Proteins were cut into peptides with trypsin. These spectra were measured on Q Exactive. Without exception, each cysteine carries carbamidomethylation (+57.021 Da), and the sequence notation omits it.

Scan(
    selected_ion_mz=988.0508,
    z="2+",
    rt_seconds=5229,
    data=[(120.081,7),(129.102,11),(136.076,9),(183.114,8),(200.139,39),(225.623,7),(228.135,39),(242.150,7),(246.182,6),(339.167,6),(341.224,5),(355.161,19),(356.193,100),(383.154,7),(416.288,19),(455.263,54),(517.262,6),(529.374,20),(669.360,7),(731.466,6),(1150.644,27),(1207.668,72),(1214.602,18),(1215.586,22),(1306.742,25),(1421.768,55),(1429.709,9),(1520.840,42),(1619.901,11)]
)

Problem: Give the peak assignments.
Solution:
  120.081 imm F
  129.102 y_1-H2O
  200.139 a_2
  228.135 b_2
  242.150 LQ internal
  246.182 y_2
  339.167 b_3-NH3
  356.193 b_3
  416.288 y_4
  455.263 b_4
  529.374 y_5
  669.360 b_6
  731.466 y_7
  1150.644 y_12
  1207.668 y_13
  1306.742 y_14
  1421.768 y_15
  1429.709 b_15-NH3
  1520.840 y_16
  1619.901 y_17

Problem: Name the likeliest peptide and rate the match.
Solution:
1. NLQVVDVGGGTGFTTLGIVK	99%

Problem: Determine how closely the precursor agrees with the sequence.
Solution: The m/z should be 988.0466 in theory, so the error is +4.3 ppm.

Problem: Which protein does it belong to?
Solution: MPBQ/MBSQ family SAM-binding methyltransferase profile domain-containing protein (LOC101255662, A0A3Q7FCN5), residues 112 to 131.